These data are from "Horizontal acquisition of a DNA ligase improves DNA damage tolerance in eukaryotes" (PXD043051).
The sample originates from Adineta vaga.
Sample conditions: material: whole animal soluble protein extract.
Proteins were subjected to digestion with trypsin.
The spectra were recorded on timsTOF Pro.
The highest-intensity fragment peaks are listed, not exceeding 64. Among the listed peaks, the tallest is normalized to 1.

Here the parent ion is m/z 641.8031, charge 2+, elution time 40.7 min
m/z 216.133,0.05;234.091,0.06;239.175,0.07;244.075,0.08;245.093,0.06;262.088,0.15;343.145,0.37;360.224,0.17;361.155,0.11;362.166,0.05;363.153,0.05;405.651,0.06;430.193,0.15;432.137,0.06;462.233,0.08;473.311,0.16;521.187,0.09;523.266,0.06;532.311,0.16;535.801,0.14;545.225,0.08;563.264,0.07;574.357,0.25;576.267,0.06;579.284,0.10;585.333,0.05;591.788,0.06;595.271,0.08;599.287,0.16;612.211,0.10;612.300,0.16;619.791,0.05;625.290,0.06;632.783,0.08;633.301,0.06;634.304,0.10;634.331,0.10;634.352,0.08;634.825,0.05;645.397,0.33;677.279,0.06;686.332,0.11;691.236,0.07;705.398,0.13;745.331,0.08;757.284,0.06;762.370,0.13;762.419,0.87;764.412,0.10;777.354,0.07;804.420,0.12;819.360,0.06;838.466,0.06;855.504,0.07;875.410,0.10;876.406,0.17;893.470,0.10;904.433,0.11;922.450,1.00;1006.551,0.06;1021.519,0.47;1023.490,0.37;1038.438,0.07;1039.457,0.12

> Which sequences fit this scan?
  C(cam)TVC(cam)GMTLNVK (confidence 99%)

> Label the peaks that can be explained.
- y8, 922.45
- y7, 762.42
- y9, 1021.52
- b3-H2O, 343.15
- y5, 574.36
- y3, 360.22
- y4, 473.31
- b2, 262.09
- y6, 705.40
- b3, 361.16
- y8-H2O, 904.43
- b4, 521.19
- b2-H2O, 244.08
- b6-H2O, 691.24
- a2, 234.09

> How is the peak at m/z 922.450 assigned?
At m/z 922.450 the ion is y8, which denotes the last 8 residues (CGMTLNVK), charge 1+.

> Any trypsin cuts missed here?
The peptide contains none.

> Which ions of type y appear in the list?
y3, y4, y5, y6, y7, y8 and y9.

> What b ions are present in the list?
b2, b3 and b4.